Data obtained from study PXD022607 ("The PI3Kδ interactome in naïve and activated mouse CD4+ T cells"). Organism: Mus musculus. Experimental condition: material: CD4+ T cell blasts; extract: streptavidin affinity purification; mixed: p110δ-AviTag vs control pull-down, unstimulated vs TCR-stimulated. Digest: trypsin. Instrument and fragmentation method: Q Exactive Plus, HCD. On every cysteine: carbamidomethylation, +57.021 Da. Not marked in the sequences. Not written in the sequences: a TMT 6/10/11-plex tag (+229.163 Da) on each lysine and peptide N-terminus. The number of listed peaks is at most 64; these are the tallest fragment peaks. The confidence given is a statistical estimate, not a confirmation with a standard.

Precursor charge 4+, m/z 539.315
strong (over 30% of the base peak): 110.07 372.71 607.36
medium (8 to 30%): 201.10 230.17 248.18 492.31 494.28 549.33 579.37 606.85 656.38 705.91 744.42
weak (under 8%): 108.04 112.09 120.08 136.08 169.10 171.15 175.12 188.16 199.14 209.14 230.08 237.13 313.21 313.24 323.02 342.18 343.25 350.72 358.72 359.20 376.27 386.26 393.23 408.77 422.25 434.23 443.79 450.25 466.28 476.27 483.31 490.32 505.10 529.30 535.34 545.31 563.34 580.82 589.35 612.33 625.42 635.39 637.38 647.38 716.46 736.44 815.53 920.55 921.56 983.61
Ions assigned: 175.12 -> y1; 359.20 -> y3; 716.46 -> y4; 815.53 -> y5; 443.79 -> y6²⁺; 983.61 -> y7; 492.31 -> y7²⁺; 549.33 -> y8²⁺; 606.85 -> y9²⁺; 656.38 -> y10²⁺; 705.91 -> y11²⁺; 393.23 -> b1; 494.28 -> b2; 607.36 -> b3; 744.42 -> b4; 372.71 -> b4²⁺; 422.25 -> b5²⁺; 529.30 -> b7²⁺; 342.18 -> y3-NH3; 483.31 -> y7-H2O²⁺; 647.38 -> y10-H2O²⁺; 476.27 -> b2-H2O; 589.35 -> b3-H2O; 466.28 -> a2; 579.37 -> a3; 169.10 -> int. PA; 171.15 -> int. VV-CO; 199.14 -> int. VV; 209.14 -> int. HV-CO; 230.08 -> int. DN; 237.13 -> int. HV; 625.42 -> int. PAVK; 110.07 -> imm. H; 112.09 -> imm. R-NH3; 136.08 -> imm. Y; 230.17 -> whole tag
ID: YTLHVVDNPAVKPSR (0.99)
Formula: C92[13C]8H162N24[15N]2O26 | Calculated mass: 2153.2363 Da | Explained intensity: 79% | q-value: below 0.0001 | From protein: eEF1A lysine and N-terminal methyltransferase (Mettl13, Q91YR5) | Position in protein: 282-296 | Observed mass: 2153.231 Da | Order taken from the database: P13-S14